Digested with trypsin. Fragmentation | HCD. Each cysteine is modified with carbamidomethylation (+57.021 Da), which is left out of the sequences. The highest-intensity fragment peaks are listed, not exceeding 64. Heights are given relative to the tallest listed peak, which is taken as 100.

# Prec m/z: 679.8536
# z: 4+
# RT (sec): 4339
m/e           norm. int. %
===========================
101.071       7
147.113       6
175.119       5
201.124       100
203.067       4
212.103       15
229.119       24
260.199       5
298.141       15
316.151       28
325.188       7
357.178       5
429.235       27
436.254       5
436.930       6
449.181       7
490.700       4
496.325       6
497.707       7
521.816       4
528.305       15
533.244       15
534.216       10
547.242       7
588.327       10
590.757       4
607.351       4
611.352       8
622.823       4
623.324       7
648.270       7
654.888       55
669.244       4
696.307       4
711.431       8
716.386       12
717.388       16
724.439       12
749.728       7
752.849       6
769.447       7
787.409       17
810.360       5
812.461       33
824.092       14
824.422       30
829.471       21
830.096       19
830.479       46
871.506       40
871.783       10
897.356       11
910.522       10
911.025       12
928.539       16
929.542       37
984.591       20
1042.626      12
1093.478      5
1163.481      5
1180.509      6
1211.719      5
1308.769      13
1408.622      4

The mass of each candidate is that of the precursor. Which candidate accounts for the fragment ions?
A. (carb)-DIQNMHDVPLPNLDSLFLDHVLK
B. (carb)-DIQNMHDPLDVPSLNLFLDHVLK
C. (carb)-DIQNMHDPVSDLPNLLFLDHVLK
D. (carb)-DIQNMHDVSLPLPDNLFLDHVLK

Best fit: C
b and y ions matched to peaks: 15 for A, 14 for B, 26 for C and 12 for D.

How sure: 0.99
Peaks accounted for: y(1) +K (147.113), y(2) +L (260.199), y(4) +HV (496.325), y(5) +D (611.352), y(6) +L (724.439), y(7) +F (871.506), y(7)^2 (436.254), y(8) +L (984.591), y(10) +NL (1211.719), y(11) +P (1308.769), y(11)^2 (654.888), y(11)^3 (436.930), y(12)^2 +L (711.431), y(14)^2 +SD (812.461), y(16)^2 +PV (910.522), y(16)^3 (607.351), b(7) (897.356), b(7)^2 (449.181), b(8)^2 +P (497.707), b(9) +V (1093.478), b(9)^2 (547.242), b(10) +S (1180.509), b(10)^2 (590.757), b(11)^2 +D (648.270), b(12) +L (1408.622), b(14)^2 +PN (810.360), b(10)-NH3 (1163.481), b(12)-NH3^2 (696.307), int. SDL-H2O (298.141), int. SDL (316.151), int. LPN (325.188), Imm-Q (101.071), y(16)^2 M+1 (911.025)